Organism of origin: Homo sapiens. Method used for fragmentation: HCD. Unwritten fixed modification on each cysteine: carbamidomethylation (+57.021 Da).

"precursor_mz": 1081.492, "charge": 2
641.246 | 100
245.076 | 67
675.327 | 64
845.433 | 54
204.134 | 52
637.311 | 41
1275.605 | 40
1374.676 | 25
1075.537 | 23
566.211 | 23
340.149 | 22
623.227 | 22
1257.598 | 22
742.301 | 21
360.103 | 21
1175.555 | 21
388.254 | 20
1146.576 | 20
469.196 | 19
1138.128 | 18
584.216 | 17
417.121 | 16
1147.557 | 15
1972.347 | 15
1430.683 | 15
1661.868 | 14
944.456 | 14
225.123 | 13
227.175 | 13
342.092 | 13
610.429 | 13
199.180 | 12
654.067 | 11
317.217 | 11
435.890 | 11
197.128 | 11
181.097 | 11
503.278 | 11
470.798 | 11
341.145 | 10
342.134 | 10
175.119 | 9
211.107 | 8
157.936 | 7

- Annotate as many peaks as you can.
  204.134: y2
317.217: y3
388.254: y4
503.278: y5
675.327: y7
845.433: y9
1075.537: y11
1146.576: y12
1275.605: y13
1374.676: y14
225.123: b2
340.149: b3
469.196: b4
584.216: b5
641.246: b6
1257.598: y13-H2O
566.211: b5-H2O
623.227: b6-H2O
197.128: a2
245.076: internal DE
342.092: internal DED-H2O
360.103: internal DED
417.121: internal DEDG

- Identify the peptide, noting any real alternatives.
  {"[Gln->pyro-Glu]-QLDEDGFVEATEGLGDDALGK": "99%"}